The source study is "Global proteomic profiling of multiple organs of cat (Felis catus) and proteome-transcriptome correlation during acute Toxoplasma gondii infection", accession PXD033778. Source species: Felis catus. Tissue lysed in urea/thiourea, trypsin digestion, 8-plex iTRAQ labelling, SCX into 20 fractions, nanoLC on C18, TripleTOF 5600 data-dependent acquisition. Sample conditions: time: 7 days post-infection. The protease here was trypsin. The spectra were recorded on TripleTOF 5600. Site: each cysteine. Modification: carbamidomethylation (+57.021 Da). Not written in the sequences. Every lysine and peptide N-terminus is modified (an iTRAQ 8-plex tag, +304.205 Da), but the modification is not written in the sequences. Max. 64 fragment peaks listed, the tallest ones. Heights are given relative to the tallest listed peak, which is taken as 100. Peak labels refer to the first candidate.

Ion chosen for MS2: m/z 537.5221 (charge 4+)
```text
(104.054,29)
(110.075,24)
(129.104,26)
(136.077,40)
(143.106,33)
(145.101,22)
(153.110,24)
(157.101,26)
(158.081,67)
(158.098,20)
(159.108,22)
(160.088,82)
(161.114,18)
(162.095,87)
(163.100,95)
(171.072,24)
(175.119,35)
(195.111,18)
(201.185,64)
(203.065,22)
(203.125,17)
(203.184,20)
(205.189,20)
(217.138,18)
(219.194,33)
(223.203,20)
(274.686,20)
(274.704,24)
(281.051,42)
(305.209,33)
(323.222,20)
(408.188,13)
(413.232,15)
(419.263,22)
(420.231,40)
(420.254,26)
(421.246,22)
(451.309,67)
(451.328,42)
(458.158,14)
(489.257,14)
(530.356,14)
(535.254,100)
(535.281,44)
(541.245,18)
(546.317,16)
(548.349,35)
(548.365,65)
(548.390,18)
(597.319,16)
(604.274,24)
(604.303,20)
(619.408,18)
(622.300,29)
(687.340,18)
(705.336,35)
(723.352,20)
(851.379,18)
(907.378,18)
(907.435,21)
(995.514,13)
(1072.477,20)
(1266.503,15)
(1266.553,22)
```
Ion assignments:
* 548.365 = y2
* 274.686 = y2++
* 619.408 = y3
* 622.300 = b3
* 723.352 = b4
* 530.356 = y2-H2O
* 705.336 = b4-H2O
* 1266.553 = b10-H2O
* 104.054 = M immonium
Suggested sequence: DDSTQGSDSSLMAPK [0.90]
Elemental formula: C74[13C]14H147N23[15N]2O34S; Monoisotopic mass: 2146.0673 Da; Precursor mass error: -3.7 ppm